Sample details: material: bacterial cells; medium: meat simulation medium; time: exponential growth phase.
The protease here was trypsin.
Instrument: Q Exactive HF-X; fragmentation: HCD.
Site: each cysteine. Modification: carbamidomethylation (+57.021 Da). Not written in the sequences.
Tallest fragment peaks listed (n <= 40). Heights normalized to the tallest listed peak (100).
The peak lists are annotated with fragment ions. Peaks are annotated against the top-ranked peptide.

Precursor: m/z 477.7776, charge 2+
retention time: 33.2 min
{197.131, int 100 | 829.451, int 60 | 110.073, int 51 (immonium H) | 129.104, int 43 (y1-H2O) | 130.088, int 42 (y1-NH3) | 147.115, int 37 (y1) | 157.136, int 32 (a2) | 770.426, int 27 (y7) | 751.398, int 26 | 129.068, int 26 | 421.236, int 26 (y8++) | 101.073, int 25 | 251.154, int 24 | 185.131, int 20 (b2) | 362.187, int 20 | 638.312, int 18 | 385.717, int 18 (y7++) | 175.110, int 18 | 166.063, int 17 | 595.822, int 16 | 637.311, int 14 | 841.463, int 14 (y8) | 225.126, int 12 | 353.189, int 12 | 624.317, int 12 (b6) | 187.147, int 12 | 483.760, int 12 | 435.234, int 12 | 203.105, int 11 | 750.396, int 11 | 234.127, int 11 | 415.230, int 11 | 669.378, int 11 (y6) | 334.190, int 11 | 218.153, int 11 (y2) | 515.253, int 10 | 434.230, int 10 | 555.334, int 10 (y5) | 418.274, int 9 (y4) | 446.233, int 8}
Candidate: LATNHSLAK (99%)
Cleavages seen: 8 of 8; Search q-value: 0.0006; Source protein: P-type Ca(2+) transporter (RAK27_10050, A0AAW9K9P9); Protein positions: 473-481; Measured neutral mass: 953.541 Da; Termini: one end was not made by the enzyme; Order not shown by the fragments: none